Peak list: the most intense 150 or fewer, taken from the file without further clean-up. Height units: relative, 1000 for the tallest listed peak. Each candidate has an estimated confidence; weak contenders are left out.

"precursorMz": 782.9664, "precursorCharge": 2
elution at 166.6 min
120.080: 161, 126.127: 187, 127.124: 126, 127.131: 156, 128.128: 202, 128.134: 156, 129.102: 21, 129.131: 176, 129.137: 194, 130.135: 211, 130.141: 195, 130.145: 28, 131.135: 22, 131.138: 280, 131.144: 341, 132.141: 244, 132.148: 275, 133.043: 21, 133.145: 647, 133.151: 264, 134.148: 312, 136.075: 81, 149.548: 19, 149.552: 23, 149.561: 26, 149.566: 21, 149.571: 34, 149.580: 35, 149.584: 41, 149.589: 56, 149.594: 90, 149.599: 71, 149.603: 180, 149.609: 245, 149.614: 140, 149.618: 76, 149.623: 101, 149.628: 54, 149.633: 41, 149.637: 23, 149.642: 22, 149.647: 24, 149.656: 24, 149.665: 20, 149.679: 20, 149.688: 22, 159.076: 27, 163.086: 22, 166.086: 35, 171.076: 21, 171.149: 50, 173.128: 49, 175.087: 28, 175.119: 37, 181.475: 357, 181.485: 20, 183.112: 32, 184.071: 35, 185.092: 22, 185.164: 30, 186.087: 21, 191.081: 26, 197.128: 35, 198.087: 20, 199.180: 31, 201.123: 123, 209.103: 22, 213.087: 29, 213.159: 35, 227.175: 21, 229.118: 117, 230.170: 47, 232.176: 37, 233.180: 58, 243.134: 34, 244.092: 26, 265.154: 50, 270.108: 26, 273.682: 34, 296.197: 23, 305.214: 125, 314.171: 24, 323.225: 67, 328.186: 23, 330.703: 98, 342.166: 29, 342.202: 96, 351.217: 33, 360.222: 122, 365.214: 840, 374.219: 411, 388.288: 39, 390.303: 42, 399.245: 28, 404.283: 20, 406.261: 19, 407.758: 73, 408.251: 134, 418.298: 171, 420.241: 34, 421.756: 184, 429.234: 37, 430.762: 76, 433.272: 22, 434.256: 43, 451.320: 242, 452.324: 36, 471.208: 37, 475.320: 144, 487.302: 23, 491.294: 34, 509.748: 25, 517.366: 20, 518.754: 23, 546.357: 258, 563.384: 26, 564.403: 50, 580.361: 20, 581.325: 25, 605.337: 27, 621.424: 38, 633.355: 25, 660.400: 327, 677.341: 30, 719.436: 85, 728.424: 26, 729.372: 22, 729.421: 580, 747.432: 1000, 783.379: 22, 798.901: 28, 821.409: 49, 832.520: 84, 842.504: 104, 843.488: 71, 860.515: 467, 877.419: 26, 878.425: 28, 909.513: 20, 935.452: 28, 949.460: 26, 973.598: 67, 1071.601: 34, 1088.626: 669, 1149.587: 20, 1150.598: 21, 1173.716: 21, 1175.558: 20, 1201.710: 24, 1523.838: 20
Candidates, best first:
1. (tmtpro)-LGANSLLDLVVF (99%)
PTMs: a TMTpro tag on the N-terminus; Precursor mass error: -0.9 ppm; Share of listed intensity explained: 61%; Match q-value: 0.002; Specificity: one end was not made by the enzyme
Assigned peaks: y1 = 166.086, y2 = 265.154, b1 = 418.298, b2 = 475.320, b3 = 546.357, b4 = 660.400, b5 = 747.432, b6 = 860.515, b7 = 973.598, b8 = 1088.626, b9 = 1201.710, b5-H2O = 729.421, b6-H2O = 842.504, b6-NH3 = 843.488, b8-NH3 = 1071.601, a1 = 390.303, a5 = 719.436, a6 = 832.520, a9 = 1173.716, SL-CO internal = 173.128, SL-H2O internal = 183.112, LV-CO internal = 185.164, AN internal = 186.087, LL-CO internal = 199.180, SL internal = 201.123, LV internal = 213.159, LL internal = 227.175, LD internal = 229.118, DLV internal = 328.186, LLD internal = 342.202, SLLD internal = 429.234, immonium F = 120.080, cleaved tag = 305.214, tag reporter = 126.127, tag reporter = 127.124, tag reporter = 127.131, tag reporter = 128.128, tag reporter = 128.134, tag reporter = 129.131, tag reporter = 129.137, tag reporter = 130.135, tag reporter = 130.141, tag reporter = 130.145, tag reporter = 131.135, tag reporter = 131.138, tag reporter = 131.144, tag reporter = 132.141, tag reporter = 132.148, tag reporter = 133.145, tag reporter = 133.151, tag reporter = 134.148

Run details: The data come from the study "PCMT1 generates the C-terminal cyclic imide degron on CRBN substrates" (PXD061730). Organisms in this study: Homo sapiens and Mus musculus. Recorded for this sample: run type: fraction series; material: hippocampus; tmt channels: wild type and Crbn knockout mice (4 each); fraction: 7. Peptides were produced with trypsin as the protease. Spectra were acquired by HCD fragmentation; the instrument was Orbitrap Eclipse.